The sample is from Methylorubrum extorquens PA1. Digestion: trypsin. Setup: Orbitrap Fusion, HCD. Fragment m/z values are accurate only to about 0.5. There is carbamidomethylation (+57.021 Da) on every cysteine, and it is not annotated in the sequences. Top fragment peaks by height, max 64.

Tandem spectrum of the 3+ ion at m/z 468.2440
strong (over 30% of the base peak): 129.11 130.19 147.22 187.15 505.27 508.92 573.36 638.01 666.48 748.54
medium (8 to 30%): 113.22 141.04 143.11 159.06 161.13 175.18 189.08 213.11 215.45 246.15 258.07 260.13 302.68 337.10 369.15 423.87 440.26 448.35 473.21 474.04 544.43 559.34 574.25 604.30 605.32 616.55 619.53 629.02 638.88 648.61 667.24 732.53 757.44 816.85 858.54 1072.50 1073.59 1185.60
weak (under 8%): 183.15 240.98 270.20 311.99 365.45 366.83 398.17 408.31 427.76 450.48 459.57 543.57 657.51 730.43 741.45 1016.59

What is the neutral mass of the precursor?
(m/z − 1.00728) × 3 = 1401.710 Da.

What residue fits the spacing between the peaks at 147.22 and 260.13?
The difference is 112.91, which corresponds to leucine or isoleucine (L/I), residue mass 113.08.

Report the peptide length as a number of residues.
13 residues long.

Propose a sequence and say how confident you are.
AGEEAVDRESVLK 99%

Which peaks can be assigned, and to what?
b2 (129.11), y1 (147.22), b3 (258.07), y2 (260.13), b6-H2O²⁺ (270.20), b7²⁺ (337.10), b4-H2O (369.15), y7²⁺ (423.87), b5-H2O (440.26), y8²⁺ (473.21), y9²⁺ (508.92), y10²⁺ (573.36), b12²⁺ or y11-H2O²⁺ (629.02), y11²⁺ (638.01), y12-H2O²⁺ (657.51), y12²⁺ (666.48), y9 (1016.59)

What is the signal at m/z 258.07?
It is b3 at m/z 258.07: the first 3 residues (AGE), charge 1+.

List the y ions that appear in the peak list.
y1, y2, y7, y8, y9, y10, y11 and y12.

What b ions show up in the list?
b2, b3 and b7.